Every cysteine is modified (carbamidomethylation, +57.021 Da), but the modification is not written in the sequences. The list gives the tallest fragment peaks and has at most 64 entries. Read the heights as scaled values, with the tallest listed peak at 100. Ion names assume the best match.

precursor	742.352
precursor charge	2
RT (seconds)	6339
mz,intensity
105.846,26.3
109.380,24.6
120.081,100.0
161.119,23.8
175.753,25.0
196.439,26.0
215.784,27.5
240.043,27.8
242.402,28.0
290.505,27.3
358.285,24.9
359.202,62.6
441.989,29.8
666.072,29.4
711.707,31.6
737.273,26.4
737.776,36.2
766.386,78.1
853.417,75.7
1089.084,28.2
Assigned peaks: 359.202 is y3 +SPR, 766.386 is y6 +PFY, 853.417 is y7 +S, 120.081 is imm. F
Call: [Acetyl]-AFNQQSPFYSPR (prob. 90%)
Elemental formula: C68H94N18O20
Monoisotopic mass: 1482.6892 Da
Cleavages seen: 3 of 11
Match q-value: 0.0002
Protein match: Galectin (LOC115574269, A0A671VTX0)
Residues: 2-13
Protein's organism: Sparus aurata
Precursor neutral mass: 1482.689 Da

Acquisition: Material from Sparus aurata was analysed. Recorded for this sample: material: skin mucus; treatment: hypoxia. Proteins were digested with trypsin. Instrument | Q Exactive.